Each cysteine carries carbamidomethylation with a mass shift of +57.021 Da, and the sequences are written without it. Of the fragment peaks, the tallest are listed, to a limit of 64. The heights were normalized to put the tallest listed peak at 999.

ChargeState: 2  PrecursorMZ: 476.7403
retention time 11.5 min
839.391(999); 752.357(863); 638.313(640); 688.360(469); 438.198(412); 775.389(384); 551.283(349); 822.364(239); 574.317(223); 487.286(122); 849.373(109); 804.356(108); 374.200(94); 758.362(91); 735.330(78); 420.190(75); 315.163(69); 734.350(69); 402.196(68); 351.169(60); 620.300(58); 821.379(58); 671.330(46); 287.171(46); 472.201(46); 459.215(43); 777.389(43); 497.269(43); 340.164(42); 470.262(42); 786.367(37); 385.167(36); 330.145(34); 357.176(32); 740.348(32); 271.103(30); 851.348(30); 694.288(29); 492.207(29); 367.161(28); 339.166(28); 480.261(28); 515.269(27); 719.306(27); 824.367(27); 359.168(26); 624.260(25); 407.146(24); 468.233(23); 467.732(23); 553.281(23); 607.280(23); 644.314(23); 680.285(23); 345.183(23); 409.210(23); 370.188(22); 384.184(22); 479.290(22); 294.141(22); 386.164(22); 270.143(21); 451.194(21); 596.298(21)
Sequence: LSNSLSGM[Oxidation]K (0.99)
PTMs: oxidation on M8 | Molecular formula: C38H69N11O15S | Calculated mass: 951.4695 Da | Share of listed intensity explained: 80% | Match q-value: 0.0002 | Precursor neutral mass: 951.466 Da
Fragment ions:
351.169  y3+ +GM[Oxidation]K
438.198  y4+ +S
551.283  y5+ +L
638.313  y6+ +S
752.357  y7+ +N
839.391  y8+ +S
315.163  b3+ +LSN
402.196  b4+ +S
420.190  y4-H2O+
487.286  y5-CH4SO+
574.317  y6-CH4SO+
620.300  y6-H2O+
688.360  y7-CH4SO+
734.350  y7-H2O+
735.330  y7-NH3+
775.389  y8-CH4SO+
821.379  y8-H2O+
822.364  y8-NH3+
384.184  b4-H2O+
385.167  b4-NH3+
497.269  b5-H2O+
287.171  a3+
374.200  a4+
467.732  p-H2O++
468.233  p-H2O++ iso1

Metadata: In terms of species, the sample is from Mycobacterium phage Bxb1. Highly purified mycobacteriophage Bxb1 particles were digested to identify the proteins associated with the phage particle. A single run of purified phage particles was analysed. Recorded for this sample: material: purified phage particles; extract: SDS lysate, S-trap tryptic digest. Protein cleavage by trypsin. Data were collected on timsTOF Pro 2.